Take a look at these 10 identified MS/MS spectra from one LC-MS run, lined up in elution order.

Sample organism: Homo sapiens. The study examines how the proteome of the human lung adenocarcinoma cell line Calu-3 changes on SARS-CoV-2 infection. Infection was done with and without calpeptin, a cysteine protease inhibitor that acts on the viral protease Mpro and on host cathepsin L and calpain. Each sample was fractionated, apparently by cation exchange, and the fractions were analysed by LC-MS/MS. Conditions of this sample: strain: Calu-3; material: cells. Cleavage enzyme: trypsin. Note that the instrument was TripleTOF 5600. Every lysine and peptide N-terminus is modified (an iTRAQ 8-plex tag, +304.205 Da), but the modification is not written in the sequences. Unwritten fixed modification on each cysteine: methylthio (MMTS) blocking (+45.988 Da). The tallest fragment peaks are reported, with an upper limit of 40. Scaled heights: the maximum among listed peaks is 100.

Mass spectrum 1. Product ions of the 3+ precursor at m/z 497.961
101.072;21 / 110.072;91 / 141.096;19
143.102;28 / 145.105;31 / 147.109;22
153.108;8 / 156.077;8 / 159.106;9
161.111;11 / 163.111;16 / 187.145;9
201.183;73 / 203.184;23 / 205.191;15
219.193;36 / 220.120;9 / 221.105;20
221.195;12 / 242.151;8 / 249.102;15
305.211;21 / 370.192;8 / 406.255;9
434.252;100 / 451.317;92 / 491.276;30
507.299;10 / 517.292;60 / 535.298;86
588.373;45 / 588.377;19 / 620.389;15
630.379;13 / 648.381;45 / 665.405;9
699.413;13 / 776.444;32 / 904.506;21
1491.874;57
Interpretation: ETLQQHK
ID confidence: 0.99
Matched intensity: 61%
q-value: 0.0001
Ions assigned: y1 at 451.317, y2 at 588.377, b1 at 434.252, b2 at 535.298, b3 at 648.381, b4 at 776.444, b5 at 904.506, y3-NH3 at 699.413, b2-H2O at 517.292, b3-H2O at 630.379, a1 at 406.255, a2 at 507.299, a3 at 620.389, parent at 1491.874, int LQ at 242.151, immonium Q at 101.072, immonium H at 110.072, cleaved tag at 305.211

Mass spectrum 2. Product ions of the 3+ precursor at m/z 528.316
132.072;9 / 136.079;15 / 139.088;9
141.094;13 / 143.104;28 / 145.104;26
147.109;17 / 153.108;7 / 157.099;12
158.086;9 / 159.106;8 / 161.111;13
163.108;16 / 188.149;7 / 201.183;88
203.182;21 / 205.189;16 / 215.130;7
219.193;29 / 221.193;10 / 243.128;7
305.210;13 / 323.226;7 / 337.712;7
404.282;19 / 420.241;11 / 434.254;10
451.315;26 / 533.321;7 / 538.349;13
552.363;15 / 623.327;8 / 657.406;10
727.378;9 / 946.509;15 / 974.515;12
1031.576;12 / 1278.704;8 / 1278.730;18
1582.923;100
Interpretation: VGGRLEDTK
ID confidence: 0.90
Matched intensity: 30%
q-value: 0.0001
Protein: T-complex protein 1 subunit epsilon (CCT5, P48643)
Protein's organism: Homo sapiens
Ions assigned: y1 at 451.315, y2 at 552.363, y6++ at 533.321, b1 at 404.282, b4++ at 337.712, b7 at 1031.576, b4-NH3 at 657.406, parent at 1582.923, cleaved tag at 305.210

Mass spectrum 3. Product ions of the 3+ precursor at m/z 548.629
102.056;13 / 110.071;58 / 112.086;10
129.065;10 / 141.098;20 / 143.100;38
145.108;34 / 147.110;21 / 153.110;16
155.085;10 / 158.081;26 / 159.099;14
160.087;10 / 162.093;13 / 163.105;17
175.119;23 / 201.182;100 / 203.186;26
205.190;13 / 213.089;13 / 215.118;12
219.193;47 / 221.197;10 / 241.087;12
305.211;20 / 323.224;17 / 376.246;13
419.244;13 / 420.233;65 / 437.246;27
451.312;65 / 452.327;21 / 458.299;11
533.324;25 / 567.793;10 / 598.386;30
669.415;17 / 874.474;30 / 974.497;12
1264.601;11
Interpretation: DLHDANTDLIGR
ID confidence: 0.90
Matched intensity: 24%
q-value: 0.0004
Protein: Monocarboxylate transporter 1 (SLC16A1, P53985)
Protein's organism: Homo sapiens
Ions assigned: y1 at 175.119, y4 at 458.299, y9 at 974.497, b1 at 420.233, b2 at 533.324, immonium H at 110.071, immonium R-NH3 at 112.086, cleaved tag at 305.211

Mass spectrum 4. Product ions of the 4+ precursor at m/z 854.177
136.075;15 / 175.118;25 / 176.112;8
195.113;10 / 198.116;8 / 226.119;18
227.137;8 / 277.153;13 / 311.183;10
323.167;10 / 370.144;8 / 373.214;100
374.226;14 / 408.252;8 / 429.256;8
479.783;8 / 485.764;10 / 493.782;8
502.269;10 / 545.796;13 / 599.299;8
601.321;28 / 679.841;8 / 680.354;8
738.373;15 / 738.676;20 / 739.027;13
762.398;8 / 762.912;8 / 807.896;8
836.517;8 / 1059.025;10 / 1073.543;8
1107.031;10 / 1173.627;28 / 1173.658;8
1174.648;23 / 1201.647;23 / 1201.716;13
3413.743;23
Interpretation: IRGPEESQPPQLYAADEEEAPGTRDPTR
ID confidence: 0.90
Matched intensity: 51%
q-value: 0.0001
Protein: Exosome complex component MTR3 (EXOSC6, Q5RKV6)
Protein's organism: Homo sapiens
Ions assigned: y1 at 175.118, y3 at 373.214, y9++ at 485.764, y20++ at 1107.031, b5++ at 429.256, b6++ at 493.782, b8 at 1201.647, b8++ at 601.321, b11++ at 762.398, int PP at 195.113, int QP at 226.119, int LY at 277.153, int RGP at 311.183, int QPP at 323.167, immonium Y at 136.075

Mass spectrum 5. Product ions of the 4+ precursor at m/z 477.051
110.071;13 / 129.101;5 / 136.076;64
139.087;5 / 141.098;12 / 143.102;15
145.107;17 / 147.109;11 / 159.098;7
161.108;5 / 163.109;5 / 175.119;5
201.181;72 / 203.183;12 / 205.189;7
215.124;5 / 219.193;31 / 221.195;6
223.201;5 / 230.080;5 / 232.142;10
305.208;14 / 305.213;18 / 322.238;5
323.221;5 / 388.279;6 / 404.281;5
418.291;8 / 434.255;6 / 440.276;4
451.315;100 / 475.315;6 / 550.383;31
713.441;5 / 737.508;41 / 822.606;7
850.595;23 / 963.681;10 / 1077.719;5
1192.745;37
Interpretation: KLINDYVK
ID confidence: 0.99
Matched intensity: 52%
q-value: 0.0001
Protein: Alpha-1-antichymotrypsin (SERPINA3, P01011)
Protein's organism: Homo sapiens
Ions assigned: y1 at 451.315, y2 at 550.383, y3 at 713.441, b1 at 737.508, b2 at 850.595, b3 at 963.681, b4 at 1077.719, b5 at 1192.745, a2 at 822.606, immonium Y at 136.076, cleaved tag at 305.213

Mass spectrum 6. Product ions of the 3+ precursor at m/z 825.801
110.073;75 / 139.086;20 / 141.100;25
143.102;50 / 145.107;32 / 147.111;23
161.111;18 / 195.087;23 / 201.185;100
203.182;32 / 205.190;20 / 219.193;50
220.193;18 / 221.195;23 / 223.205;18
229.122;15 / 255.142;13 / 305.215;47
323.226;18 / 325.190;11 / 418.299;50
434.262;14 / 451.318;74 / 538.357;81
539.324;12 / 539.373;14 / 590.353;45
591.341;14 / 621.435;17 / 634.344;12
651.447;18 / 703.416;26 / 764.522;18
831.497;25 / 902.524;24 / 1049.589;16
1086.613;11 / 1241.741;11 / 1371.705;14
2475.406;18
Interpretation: IGDLQAFQGHGAGNLAGLK
ID confidence: 0.99
Matched intensity: 39%
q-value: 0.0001
Protein: Amino acid transporter heavy chain SLC3A2 (SLC3A2, P08195)
Protein's organism: Homo sapiens
Ions assigned: y1 at 451.318, y3 at 621.435, y10 at 1241.741, b1 at 418.299, b3 at 590.353, b4 at 703.416, b5 at 831.497, b6 at 902.524, b7 at 1049.589, b10 at 1371.705, parent at 2475.406, immonium H at 110.073, cleaved tag at 305.215

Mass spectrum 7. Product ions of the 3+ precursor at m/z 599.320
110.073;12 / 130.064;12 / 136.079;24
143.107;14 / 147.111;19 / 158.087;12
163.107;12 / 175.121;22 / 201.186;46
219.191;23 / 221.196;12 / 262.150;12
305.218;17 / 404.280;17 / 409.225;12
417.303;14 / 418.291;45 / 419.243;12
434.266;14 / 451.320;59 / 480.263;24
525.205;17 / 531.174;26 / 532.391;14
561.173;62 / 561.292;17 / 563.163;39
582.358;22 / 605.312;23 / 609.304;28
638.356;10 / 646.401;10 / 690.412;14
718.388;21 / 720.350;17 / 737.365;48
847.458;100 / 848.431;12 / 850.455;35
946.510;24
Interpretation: ENGLEVLQEAFSR
ID confidence: 0.99
Matched intensity: 36%
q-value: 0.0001
Protein: DnaJ homolog subfamily C member 13 (DNAJC13, O75165)
Protein's organism: Homo sapiens
Ions assigned: y1 at 175.121, y2 at 262.150, y3 at 409.225, y4 at 480.263, y5 at 609.304, y6 at 737.365, y7 at 850.455, b1 at 434.266, b5 at 847.458, b6 at 946.510, y6-NH3 at 720.350, cleaved tag at 305.218

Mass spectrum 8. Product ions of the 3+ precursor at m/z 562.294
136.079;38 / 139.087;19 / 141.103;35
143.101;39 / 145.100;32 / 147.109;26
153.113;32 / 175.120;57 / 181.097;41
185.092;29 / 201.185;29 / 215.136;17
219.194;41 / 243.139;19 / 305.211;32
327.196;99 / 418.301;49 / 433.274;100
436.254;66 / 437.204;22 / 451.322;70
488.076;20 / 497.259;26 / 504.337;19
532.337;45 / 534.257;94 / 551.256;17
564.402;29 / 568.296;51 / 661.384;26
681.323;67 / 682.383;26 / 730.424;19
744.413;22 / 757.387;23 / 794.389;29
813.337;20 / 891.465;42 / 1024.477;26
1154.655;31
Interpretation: QVETELFPCLR
ID confidence: 0.99
Matched intensity: 38%
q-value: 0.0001
Ions assigned: y1 at 175.120, y3 at 437.204, y4 at 534.257, y5 at 681.323, y6 at 794.389, y8 at 1024.477, b1 at 433.274, b2 at 532.337, b3 at 661.384, b5 at 891.465, b4-H2O at 744.413, a2 at 504.337, cleaved tag at 305.211

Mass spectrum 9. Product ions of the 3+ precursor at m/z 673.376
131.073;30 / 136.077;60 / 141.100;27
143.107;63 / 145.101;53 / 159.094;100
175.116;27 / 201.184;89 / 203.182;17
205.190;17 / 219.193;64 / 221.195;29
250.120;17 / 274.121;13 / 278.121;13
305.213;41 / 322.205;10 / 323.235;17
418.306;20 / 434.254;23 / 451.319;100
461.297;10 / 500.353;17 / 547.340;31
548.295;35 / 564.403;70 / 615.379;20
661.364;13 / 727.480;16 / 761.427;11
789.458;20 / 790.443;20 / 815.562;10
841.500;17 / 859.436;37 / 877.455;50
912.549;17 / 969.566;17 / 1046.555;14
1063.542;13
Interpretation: IELEEMGPSLDLVLR
ID confidence: 0.90
Alternative assignments: ENLESWLNYLK with an M+1 precursor (prob. 0.10)
Another sequence also explains some of the peaks.
Matched intensity: 15%
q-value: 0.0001
Protein: Ribosome production factor 2 homolog (RPF2, Q9H7B2)
Protein's organism: Homo sapiens
Ions assigned, assuming the first: y1 at 175.116, y4 at 500.353, y5 at 615.379, y8 at 912.549, y9 at 969.566, b2 at 547.340, b4 at 789.458, cleaved tag at 305.213

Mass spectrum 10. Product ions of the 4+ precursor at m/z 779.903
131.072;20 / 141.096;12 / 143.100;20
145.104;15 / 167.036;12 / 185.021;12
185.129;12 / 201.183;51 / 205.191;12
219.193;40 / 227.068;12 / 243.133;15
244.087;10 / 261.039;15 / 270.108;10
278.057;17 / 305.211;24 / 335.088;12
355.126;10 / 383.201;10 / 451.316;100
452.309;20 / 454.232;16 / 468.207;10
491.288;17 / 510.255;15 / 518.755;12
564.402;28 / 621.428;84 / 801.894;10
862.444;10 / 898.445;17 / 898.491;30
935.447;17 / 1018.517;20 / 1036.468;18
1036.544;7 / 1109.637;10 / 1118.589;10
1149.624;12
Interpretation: WNTDNTLGTEIAIEDQICQGLK
ID confidence: 0.90
Matched intensity: 37%
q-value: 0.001
Protein: Non-selective voltage-gated ion channel VDAC2 (VDAC2, P45880)
Protein's organism: Homo sapiens
Ions assigned: y1 at 451.316, y2 at 564.402, y3 at 621.428, y5 at 898.491, b1 at 491.288, b5 at 935.447, cleaved tag at 305.211